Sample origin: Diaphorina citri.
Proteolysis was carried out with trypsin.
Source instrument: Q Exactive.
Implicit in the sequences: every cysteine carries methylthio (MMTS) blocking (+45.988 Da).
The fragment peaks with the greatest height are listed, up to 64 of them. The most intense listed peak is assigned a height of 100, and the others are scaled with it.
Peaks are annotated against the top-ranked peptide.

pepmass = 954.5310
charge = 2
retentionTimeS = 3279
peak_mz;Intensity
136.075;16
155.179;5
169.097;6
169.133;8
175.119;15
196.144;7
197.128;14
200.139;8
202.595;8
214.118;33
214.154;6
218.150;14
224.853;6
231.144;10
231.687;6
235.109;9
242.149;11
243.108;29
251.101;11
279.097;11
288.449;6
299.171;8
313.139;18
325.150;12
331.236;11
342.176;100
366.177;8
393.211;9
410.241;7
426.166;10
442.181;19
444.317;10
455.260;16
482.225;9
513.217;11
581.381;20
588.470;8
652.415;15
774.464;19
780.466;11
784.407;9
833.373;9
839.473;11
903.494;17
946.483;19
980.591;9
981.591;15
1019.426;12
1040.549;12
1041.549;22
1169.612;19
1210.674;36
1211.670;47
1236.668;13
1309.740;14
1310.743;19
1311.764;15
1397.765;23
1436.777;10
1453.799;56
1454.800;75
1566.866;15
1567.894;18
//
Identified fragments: 218.150: y2 | 331.236: y3 | 444.317: y4 | 581.381: y5 | 652.415: y6 | 780.466: y7 | 980.591: y9 | 1210.674: y11 | 1309.740: y12 | 1453.799: y14 | 1566.866: y15 | 214.118: b2 | 342.176: b3 | 455.260: b4 | 200.139: y2-H2O | 1436.777: y14-NH3 | 839.473: y16-NH3²⁺ | 325.150: b3-NH3 | 299.171: internal QIG | 1211.670: y11 isotope | 1310.743: y12 isotope | 1454.800: y14 isotope
Ranking:
* VNQIGSVTESIQAHLLAK, probability 0.99
PTMs: none; Monoisotopic mass: 1907.0476 Da; Bonds covered: 12 of 17; From protein: Enolase (LOC103518187, A0A3Q0JGQ6); Residues: 365-382; Measured neutral mass: 1907.047 Da; Order not fixed by the main ion series: V1-N2, G5-S6, T8-E9, S10-I11, A17-K18